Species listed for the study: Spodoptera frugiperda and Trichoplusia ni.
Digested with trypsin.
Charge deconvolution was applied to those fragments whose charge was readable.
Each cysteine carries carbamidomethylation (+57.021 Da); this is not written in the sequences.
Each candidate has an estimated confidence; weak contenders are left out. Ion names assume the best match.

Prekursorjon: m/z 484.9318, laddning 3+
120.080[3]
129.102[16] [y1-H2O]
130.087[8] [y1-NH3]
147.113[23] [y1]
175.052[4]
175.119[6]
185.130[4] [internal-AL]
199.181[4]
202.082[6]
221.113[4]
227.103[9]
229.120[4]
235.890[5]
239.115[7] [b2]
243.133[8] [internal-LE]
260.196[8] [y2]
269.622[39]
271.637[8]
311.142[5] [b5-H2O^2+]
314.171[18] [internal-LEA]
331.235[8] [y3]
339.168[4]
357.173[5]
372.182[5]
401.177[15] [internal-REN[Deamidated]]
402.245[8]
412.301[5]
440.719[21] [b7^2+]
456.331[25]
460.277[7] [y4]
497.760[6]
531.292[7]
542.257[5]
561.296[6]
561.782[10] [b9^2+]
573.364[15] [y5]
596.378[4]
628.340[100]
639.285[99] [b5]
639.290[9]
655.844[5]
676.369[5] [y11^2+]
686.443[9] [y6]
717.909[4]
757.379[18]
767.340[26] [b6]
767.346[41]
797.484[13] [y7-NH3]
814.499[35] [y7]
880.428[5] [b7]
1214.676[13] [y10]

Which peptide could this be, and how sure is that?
{"THREN[Deamidated]QILEALK": "98%"}

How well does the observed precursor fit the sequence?
m/z calculated: 484.9317. Resulting error: +0.2 ppm.

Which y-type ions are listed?
y1, y2, y3, y4, y5, y6, y7, y10 and y11.

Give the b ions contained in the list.
b2, b5, b6, b7 and b9.

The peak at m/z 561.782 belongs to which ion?
What appears at m/z 561.782 is b9^2+, namely the first 9 residues (THRENQILE), charge 2+.